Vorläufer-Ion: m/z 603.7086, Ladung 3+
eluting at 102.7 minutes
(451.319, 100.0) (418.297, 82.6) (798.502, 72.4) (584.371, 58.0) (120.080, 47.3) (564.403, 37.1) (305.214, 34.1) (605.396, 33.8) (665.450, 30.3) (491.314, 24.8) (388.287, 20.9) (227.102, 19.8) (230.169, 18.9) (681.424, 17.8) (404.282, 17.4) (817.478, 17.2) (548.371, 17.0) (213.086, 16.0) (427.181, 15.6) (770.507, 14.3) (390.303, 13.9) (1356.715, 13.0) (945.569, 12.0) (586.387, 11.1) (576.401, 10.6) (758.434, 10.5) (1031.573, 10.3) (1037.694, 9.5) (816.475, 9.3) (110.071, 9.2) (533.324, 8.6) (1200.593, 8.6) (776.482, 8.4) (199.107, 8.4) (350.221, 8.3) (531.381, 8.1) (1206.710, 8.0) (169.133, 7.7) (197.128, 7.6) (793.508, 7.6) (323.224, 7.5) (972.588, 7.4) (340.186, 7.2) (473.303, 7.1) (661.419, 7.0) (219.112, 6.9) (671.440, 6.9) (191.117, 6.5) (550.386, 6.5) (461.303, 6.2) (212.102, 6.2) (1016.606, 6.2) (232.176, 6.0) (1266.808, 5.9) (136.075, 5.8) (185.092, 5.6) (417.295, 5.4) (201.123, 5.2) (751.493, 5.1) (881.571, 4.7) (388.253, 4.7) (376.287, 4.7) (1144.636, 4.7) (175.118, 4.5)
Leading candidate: [+304.2071]-LPSPVFAQTLK[+304.2071] (prob. 0.99)
PTMs: a TMTpro tag on the N-terminus and a TMTpro tag on K11
Molecular formula: C73[13C]14H143N15[15N]4O21
Precursor mass error: -1.0 ppm
Explained intensity: 56%
Cleavages seen: 7 of 10
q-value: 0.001
Taxon: Mus musculus
Neutral mass: 1808.104 Da
Order taken from the database: P2-V5
Assigned peaks: 451.32 [y1], 564.40 [y2], 665.45 [y3], 793.51 [y4], 418.30 [b1], 798.50 [b5], 945.57 [b6], 1016.61 [b7], 776.48 [y4-NH3], 388.25 [y4-H2O^2], 584.37 [b3-H2O], 681.42 [b4-H2O], 390.30 [a1], 770.51 [a5], 169.13 [int PV-CO], 185.09 [int PS], 191.12 [int FA-CO], 197.13 [int PV], 219.11 [int FA], 120.08 [imm(F)], 305.21 [whole tag]

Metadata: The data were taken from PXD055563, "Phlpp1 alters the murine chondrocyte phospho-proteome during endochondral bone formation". This one is from Mus musculus. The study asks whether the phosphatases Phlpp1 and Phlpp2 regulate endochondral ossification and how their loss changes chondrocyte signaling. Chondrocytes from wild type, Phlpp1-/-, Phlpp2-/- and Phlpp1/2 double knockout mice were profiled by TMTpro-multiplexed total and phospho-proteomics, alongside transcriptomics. Sample details: material: chondrocytes; extract: total protein (unenriched); fraction: 11. Enzyme used for proteolysis: trypsin. Spectra from Orbitrap Fusion Lumos.